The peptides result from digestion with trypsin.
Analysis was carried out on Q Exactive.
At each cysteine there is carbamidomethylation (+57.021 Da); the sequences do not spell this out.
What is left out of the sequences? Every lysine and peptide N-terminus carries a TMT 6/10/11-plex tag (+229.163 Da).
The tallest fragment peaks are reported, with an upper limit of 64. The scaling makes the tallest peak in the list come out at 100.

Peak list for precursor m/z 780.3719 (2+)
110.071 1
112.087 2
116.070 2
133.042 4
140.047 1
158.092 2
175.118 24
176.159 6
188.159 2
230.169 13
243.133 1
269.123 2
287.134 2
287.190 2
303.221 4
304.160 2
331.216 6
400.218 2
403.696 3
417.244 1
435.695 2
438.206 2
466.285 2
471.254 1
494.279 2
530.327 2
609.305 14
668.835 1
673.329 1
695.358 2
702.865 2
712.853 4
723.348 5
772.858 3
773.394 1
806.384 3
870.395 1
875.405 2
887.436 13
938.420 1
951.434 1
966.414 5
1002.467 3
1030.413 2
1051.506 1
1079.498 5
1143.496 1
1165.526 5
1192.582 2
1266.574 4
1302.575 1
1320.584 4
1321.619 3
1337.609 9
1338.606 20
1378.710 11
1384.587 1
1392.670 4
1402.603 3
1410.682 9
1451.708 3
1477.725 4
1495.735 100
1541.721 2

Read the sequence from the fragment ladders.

At charge 2+, a precursor m/z of 780.3719 gives a neutral mass of 1558.729 Da.

y ions, from the C-terminus, starting at water plus a proton (19.018):
y1 175.118: +156.100 = R
y2 304.160: +129.042 = E
y3 417.244: +113.084 = L/I
y4 530.327: +113.083 = L/I
y(n) 951.434: +421.107 = residues left unassigned
From the end of the y ladder to the whole peptide (MH+): 608.30 = residues left unassigned

b fragments, read from the N-terminus, starting with one proton (1.007):
b1 331.216: +330.209 = T with the terminal +229.16
b2 494.279: +163.063 = Y
b3 609.305: +115.026 = D
b4 723.348: +114.043 = N
b6 1030.413: +307.065 = a gap that could be C(+57.02) + M(+15.99)
b7 1143.496: +113.083 = L/I
From the last b ion to the whole peptide (MH+, less water): 398.23 = residues left unassigned

From these steps alone: TYDN[307.065]LLER. Mass does not tell L from I, so L stands for either.

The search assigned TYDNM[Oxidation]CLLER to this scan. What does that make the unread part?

307.065 = M[Oxidation]C[Carbamidomethyl] (calculated 307.066)
Total: 1558.732 Da calculated, 1558.729 Da from the precursor.

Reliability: 99%
Peak assignments: 112.09 Imm-R-NH3; 133.04 Imm-C(cam); 158.09 y1-NH3; 175.12 y1; 230.17 cleaved tag; 287.13 y2-NH3; 303.22 a1; 304.16 y2; 331.22 b1; 400.22 y3-NH3; 417.24 y3; 466.29 a2; 494.28 b2; 530.33 y4; 609.31 b3; 673.33 y5-NH3; 695.36 a4; 723.35 b4; 773.39 y6-CH4SO; 806.38 b5-CH4SO; 887.44 y7-CH4SO; 951.43 y7; 966.41 b6-CH4SO; 1002.47 y8-CH4SO; 1030.41 b6; 1079.50 b7-CH4SO; 1143.50 b7; 1165.53 y9-CH4SO; 1192.58 b8-CH4SO; 1321.62 b9-CH4SO